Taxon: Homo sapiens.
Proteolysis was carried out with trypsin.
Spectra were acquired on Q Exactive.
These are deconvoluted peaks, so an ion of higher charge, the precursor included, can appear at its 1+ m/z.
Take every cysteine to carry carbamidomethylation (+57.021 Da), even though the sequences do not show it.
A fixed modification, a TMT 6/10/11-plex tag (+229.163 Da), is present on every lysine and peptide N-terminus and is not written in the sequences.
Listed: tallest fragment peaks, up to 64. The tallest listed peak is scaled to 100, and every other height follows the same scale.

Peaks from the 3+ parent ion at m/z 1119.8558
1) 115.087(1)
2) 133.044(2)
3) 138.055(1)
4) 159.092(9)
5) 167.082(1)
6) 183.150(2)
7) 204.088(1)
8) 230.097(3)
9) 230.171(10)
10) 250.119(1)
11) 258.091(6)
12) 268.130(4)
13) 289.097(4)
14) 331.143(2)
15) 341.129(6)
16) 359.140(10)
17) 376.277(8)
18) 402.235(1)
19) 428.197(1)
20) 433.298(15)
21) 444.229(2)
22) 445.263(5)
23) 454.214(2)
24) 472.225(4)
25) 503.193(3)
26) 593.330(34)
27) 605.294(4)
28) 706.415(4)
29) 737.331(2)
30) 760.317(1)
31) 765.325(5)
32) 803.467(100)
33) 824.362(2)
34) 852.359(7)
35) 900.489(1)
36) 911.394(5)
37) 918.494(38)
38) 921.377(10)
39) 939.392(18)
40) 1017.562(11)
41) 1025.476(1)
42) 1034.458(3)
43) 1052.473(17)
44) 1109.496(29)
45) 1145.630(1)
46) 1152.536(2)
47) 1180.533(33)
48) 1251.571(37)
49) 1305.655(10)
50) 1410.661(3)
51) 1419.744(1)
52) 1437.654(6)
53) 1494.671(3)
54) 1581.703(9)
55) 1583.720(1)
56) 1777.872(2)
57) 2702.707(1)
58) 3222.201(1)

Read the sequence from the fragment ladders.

Since the precursor at m/z 1119.8558 has charge 3+, its neutral mass is 3356.546 Da.

y ions in order from the C-terminus, measured from water plus a proton (19.018):
y1 376.277: +357.259 = K(+229.16)
y2 433.298: +57.021 = G
y3 593.330: +160.032 = C(+57.02)
y4 706.415: +113.085 = L/I
y5 803.467: +97.052 = P
y6 918.494: +115.027 = D
y7 1017.562: +99.068 = V
y8 1145.630: +128.068 = Q
y9 1305.655: +160.025 = C(+57.02)
Delta mass, final y ion to intact peptide (MH+): 2051.90 = a stretch of undetermined residues

Start at 1.007 (a proton) and follow the b series from the N-terminus:
b2 445.263: +444.256 = a gap that could be N + T, or Q + S, after taking off the terminal +229.16
b3 605.294: +160.031 = C(+57.02)
b4 765.325: +160.031 = C(+57.02)
b5 852.359: +87.034 = S
b6 939.392: +87.033 = S
b7 1052.473: +113.081 = L/I
b8 1109.496: +57.023 = G
b9 1180.533: +71.037 = A
b10 1251.571: +71.038 = A
b11 1437.654: +186.083 = W
b12 1494.671: +57.017 = G
b13 1581.703: +87.032 = S

Between the cleavages of b 1581.703 and y 1305.655, by the precursor mass: 471.20 = a stretch of undetermined residues

Combined: {444.256}CCSSLGAAWGS{471.20}CQVDPLCGK. These steps give only the mass of each gap. Any L could be I.

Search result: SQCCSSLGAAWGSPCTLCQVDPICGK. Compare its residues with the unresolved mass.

[TMT6plex]-SQ accounts for the 444.256 gap (calc. 444.254).
PC[Carbamidomethyl]TL accounts for the 471.20 gap (calc. 471.215).
Its calculated mass is 3356.549 Da, and the precursor gives 3356.546.

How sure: 99%
Annotated peaks: 133.044 = Imm-C(cam), 159.092 = Imm-W, 230.097 = PC-CO internal, 230.171 = intact tag, 258.091 = PC internal, 289.097 = QC internal, 331.143 = WGS internal, 341.129 = PCT-H2O internal, 359.140 = PCT internal, 376.277 = y1, 402.235 = y5^2, 428.197 = WGSP internal, 433.298 = y2, 445.263 = b2, 472.225 = PCTL internal, 503.193 = CQVD internal, 593.330 = y3, 605.294 = b3, 706.415 = y4, 737.331 = a4, 760.317 = PCTLCQ internal, 765.325 = b4, 803.467 = y5, 824.362 = a5, 852.359 = b5, 900.489 = y6-H2O, 911.394 = a6, 918.494 = y6, 921.377 = b6-H2O, 939.392 = b6, 1017.562 = y7, 1034.458 = b7-H2O, 1052.473 = b7, 1109.496 = b8, 1145.630 = y8, 1152.536 = a9, 1180.533 = b9, 1251.571 = b10, 1305.655 = y9, 1437.654 = b11, 1494.671 = b12, 1581.703 = b13